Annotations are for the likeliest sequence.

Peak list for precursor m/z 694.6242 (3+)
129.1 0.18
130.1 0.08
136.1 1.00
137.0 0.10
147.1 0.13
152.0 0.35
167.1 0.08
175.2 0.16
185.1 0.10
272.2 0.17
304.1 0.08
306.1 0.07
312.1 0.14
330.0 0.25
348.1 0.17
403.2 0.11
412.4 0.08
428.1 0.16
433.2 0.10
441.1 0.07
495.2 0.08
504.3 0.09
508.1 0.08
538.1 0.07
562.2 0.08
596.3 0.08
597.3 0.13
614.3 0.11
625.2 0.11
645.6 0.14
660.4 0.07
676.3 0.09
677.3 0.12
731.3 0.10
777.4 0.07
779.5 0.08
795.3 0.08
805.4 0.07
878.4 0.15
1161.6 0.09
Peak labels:
175.2 → y1
304.1 → y2
412.4 → b7++
433.2 → y3
495.2 → b9-H2O++
504.3 → b9++
597.3 → a5
625.2 → b5
731.3 → y6-H3PO4
795.3 → a7
805.4 → b7-H2O
878.4 → y7-H3PO4
1161.6 → y10-H3PO4
Leading candidate: ERDHSPTPSVFNS(ph)DEER - 0.90; or ERDHSPT(ph)PSVFNSDEER - 0.05
Mods: phosphorylation on S13 | Chemical formula: C82H125N26O36P | Theoretical neutral mass: 2080.8487 Da | Error: +1.0 ppm | Bond coverage: 6 of 16 | Protein match: Pre-mRNA 3'-end-processing factor FIP1 (Fip1l1, Q9D824) | Position in protein: 475-491 | Organism: Mus musculus | Neutral mass: 2080.851 Da | Order not shown by the fragments: E1-S5, P6-T7, P8-S9, V10-D14

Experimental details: Sample from Mus musculus. The measurements were made on Orbitrap Fusion Lumos. The fragment scans are low resolution (about ±0.5 m/z).